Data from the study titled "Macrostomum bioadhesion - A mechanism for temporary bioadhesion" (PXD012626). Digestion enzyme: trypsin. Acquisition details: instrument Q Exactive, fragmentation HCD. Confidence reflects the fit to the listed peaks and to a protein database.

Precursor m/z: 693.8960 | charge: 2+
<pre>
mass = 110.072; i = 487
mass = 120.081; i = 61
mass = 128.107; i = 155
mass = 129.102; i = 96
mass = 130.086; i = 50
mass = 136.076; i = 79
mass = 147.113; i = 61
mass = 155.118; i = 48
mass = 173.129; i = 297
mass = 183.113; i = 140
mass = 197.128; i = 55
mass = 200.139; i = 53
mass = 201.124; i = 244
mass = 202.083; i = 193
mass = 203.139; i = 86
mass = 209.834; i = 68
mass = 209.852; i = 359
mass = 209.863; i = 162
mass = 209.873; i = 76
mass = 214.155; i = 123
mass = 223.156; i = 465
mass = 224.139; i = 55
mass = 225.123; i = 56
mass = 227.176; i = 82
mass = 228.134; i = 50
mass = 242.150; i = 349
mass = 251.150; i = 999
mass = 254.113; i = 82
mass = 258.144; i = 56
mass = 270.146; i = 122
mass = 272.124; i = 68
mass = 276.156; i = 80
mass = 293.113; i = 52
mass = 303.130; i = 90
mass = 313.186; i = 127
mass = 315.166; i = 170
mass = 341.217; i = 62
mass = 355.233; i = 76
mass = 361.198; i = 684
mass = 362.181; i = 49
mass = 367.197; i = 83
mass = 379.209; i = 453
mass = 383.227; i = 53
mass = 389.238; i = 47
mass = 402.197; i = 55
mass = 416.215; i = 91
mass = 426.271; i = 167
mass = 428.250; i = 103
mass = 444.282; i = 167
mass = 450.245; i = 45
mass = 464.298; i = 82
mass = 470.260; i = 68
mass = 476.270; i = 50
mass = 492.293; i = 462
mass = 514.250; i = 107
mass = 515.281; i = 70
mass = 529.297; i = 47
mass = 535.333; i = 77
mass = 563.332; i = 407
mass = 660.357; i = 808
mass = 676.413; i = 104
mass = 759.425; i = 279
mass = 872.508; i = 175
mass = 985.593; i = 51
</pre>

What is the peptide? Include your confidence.
* VTSNLLVPSSIEK (prob. 0.99)

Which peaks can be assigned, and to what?
129.102 → y1-18
130.086 → y1-17
147.113 → y1
173.129 → a2
183.113 → b2-18
201.124 → b2
254.113 → int(PSS-18)
258.144 → y2-18
270.146 → b3-18
272.124 → int(PSS)
276.156 → y2
303.130 → int(TSN)
315.166 → int(SNL)
341.217 → int(NLL)
389.238 → y3
402.197 → b4
416.215 → int(TSNL)
428.250 → y8-17^2+
476.270 → y4
514.250 → int(PSSIE)
515.281 → b5
660.357 → y6
759.425 → y7
872.508 → y8
985.593 → y9